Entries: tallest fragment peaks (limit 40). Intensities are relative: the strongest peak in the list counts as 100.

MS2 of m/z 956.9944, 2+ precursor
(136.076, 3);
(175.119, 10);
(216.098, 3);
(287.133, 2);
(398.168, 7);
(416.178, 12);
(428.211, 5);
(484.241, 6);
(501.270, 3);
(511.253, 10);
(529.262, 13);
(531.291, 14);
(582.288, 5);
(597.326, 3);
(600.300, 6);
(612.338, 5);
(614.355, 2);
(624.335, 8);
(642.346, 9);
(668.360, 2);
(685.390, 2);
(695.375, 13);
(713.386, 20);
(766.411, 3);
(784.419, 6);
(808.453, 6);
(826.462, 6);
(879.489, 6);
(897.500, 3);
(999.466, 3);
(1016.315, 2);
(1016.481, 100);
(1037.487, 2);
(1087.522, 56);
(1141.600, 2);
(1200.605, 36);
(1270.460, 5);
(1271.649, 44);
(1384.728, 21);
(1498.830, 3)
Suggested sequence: TGGAELLALAPAMADNLER (confidence 0.99)
Modified residues: none
Theoretical neutral mass: 1911.9724 Da
Explained intensity: 87%
Backbone bonds with an ion: 10 of 18
Peak assignments: y1 at 175.119; y4 at 531.291; y9 at 1016.481; y10 at 1087.522; y11 at 1200.605; y12 at 1271.649; y13 at 1384.728; b3 at 216.098; b4 at 287.133; b5 at 416.178; b6 at 529.262; b7 at 642.346; b8 at 713.386; b9 at 826.462; b10 at 897.500; y9-NH3 at 999.466; b5-H2O at 398.168; b6-H2O at 511.253; b7-H2O at 624.335; b8-H2O at 695.375; b9-H2O at 808.453; b10-H2O at 879.489; a6 at 501.270; a7 at 614.355; a8 at 685.390

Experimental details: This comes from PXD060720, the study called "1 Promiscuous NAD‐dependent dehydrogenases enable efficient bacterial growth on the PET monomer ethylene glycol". In terms of species, the sample is from Paracoccus denitrificans SD1. The sample: material: cells. The sample was digested using trypsin. The peptide ions were fragmented by HCD; the mass spectrometer was Orbitrap Exploris 480.